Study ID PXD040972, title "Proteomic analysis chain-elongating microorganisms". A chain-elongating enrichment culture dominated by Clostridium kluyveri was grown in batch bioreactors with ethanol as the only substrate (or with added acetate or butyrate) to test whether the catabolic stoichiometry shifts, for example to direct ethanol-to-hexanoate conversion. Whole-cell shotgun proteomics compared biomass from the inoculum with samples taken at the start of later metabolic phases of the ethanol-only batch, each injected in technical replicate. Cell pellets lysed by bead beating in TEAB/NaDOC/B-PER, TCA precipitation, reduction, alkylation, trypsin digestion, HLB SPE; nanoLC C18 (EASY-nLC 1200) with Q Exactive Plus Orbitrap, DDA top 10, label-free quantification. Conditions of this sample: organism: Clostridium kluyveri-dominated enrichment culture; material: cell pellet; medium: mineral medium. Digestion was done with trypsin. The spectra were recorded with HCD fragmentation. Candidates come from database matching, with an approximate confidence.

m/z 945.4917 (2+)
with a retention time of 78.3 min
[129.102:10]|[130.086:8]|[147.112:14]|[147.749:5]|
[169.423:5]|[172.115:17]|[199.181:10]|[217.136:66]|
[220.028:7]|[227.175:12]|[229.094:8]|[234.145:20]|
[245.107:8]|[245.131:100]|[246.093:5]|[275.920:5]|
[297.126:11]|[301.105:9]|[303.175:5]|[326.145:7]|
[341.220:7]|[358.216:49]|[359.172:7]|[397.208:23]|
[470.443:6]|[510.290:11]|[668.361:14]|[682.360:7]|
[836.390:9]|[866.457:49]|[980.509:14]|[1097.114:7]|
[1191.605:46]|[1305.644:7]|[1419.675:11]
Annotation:
y1-H2O	129.102
y1-NH3	130.086
y1	147.112
internal II-CO	199.181
a2	217.136
internal II	227.175
internal NN	229.094
y2	234.145
b2	245.131
internal NNP	326.145
internal IIN	341.220
b3	358.216
y3	397.208
y4	510.290
y6	668.361
b6-NH3	682.360
y8	866.457
y9	980.509
y11	1191.605
y12	1305.644
y13	1419.675
Proposed sequence: MIIINNPNNPTGTIYSK (99%)
PTMs: none | Formula: C83H136N22O26S | Precursor mass error: -1.5 ppm | Bond coverage: 12 of 16 | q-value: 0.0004